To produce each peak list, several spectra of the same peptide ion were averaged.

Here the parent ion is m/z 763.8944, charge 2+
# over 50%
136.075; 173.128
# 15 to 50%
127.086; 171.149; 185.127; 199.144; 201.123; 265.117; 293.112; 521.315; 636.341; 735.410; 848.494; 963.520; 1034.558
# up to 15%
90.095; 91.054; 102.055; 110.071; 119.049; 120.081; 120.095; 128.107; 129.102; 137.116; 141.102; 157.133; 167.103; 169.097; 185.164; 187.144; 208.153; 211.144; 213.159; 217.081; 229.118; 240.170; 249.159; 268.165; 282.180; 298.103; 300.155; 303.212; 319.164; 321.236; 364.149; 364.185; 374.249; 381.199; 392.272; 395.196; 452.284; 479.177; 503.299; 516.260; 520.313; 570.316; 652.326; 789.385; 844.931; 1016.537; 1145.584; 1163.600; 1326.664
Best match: SLYEADLVDEAK[Label:13C(6)15N(2)]R[Label:13C(6)15N(4)], confident, 99%
Mods: a heavy SILAC label on K12 and a heavy SILAC label on R13
Elemental formula: C53[13C]12H105N11[15N]6O24
Backbone bonds with an ion: 11 of 12
Protein: Phosphoglycerate kinase (pgk, P0A799)
Taxon: Escherichia coli
Annotated peaks: imm. Y = 136.075 | a2 = 173.128 | y1 = 185.127 | y4 = 521.315 | y7 = 848.494 | y9 = 1034.558 | b2 = 201.123 | int(YE) = 293.112 | int(YE-CO) = 265.117 | y6 = 735.410 | y8 = 963.520 | y5 = 636.341 | y10 = 1163.600 | y3 = 392.272 | y11 = 1326.664 | b3 = 364.185 | y10-H2O = 1145.584 | int(YEA) = 364.149 | int(YEAD) = 479.177 | int(DL) = 229.118 | imm. E = 102.055 | int(LV-CO) = 185.164 | int(LV) = 213.159 | y4-H2O = 503.299 | int(AK[Label:13C(6)15N(2)]) = 208.153 | int(ADL) = 300.155 | y2 = 321.236

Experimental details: Sampled organism(s): Escherichia coli. Acquired with HCD fragmentation.